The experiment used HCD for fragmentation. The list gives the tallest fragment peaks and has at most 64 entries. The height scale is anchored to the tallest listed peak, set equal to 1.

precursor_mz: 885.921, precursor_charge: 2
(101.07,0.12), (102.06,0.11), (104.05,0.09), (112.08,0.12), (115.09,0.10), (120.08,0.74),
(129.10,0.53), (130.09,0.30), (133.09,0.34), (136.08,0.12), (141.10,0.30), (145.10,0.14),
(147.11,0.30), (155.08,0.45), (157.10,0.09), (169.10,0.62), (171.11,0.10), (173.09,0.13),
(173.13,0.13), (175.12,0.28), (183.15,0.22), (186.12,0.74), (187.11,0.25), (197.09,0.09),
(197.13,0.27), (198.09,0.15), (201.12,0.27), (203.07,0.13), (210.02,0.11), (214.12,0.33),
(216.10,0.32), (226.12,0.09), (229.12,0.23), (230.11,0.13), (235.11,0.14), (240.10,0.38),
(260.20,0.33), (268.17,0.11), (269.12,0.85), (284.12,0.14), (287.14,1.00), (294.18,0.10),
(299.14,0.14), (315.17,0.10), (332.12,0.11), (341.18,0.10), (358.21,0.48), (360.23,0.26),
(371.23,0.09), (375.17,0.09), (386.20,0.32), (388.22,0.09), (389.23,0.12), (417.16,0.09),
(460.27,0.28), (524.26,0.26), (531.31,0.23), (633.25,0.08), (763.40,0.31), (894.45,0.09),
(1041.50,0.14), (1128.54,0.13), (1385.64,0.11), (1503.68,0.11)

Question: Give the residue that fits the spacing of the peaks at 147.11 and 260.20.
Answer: Observed difference: 113.09. Matching residue: leucine or isoleucine (L/I). Residue mass: 113.08.

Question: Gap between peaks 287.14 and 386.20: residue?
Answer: Gap 99.06: valine (V), residue mass 99.07.

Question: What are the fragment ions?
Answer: [(147.11, "y1 +K"), (260.20, "y2 +I"), (460.27, "y4 +AE"), (531.31, "y5 +A"), (763.40, "y7 +TM"), (894.45, "y8 +M"), (1041.50, "y9 +F"), (1128.54, "y10 +S"), (1385.64, "y12 +EQ"), (173.09, "b2 +AT"), (287.14, "b3 +N"), (386.20, "b4 +V"), (129.10, "y1-H2O"), (130.09, "y1-NH3"), (371.23, "y3-H2O"), (155.08, "b2-H2O"), (269.12, "b3-H2O"), (145.10, "a2"), (358.21, "a4"), (186.12, "int. NV-CO"), (198.09, "int. TN-H2O"), (201.12, "int. VE-CO"), (214.12, "int. NV"), (216.10, "int. TN"), (229.12, "int. VE"), (235.11, "int. SF"), (315.17, "int. TNV"), (375.17, "int. TMAA"), (101.07, "Q immonium"), (102.06, "E immonium"), (104.05, "M immonium"), (120.08, "F immonium")]

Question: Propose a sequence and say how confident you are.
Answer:
1. ATNVEQSFMTMAAEIK (confidence 99%)

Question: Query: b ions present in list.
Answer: b2, b3 and b4.

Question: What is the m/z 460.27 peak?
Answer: The identity of the m/z 460.27 peak is y4: the last 4 residues (AEIK), charge 1+.

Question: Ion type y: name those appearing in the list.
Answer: y1, y2, y4, y5, y7, y8, y9, y10 and y12.